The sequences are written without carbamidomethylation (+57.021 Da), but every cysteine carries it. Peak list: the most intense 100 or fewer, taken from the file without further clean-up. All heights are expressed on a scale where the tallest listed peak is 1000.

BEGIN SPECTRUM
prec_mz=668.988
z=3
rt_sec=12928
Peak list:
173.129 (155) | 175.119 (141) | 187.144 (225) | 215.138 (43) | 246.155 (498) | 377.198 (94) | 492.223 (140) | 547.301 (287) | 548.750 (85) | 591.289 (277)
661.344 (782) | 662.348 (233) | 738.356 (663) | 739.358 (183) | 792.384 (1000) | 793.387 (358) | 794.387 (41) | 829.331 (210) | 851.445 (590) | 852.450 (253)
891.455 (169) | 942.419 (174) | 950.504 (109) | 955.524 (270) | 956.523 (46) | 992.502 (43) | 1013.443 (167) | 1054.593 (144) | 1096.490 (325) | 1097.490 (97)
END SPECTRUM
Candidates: {"VTGDHMGMLATVMNGLAMR": "99%"}
Mods: none
Elemental formula: C82H141N25O25S4
Theoretical neutral mass: 2003.9413 Da
Bond coverage: 9 of 18
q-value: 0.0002
Measured neutral mass: 2003.942 Da
Order not fixed by the main ion series: V1-M8, G15-L16, A17-M18
What each peak is:
- 173.129: a2
- 175.119: y1
- 377.198: y3
- 492.223: b5-H2O
- 547.301: y5
- 548.750: b11-H2O^2
- 661.344: y6
- 662.348: y6 M+1
- 792.384: y7
- 793.387: y7 M+1
- 794.387: y7 M+2
- 829.331: b8
- 891.455: y8
- 942.419: b9
- 992.502: y9
- 1013.443: b10
- 1096.490: b11-H2O
- 1097.490: b11-H2O M+1

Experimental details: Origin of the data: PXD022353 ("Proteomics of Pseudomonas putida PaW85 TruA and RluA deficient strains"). Sampled organism(s): Pseudomonas putida KT2440. The protease used was trypsin. Tandem mass spectra were obtained on LTQ Orbitrap XL.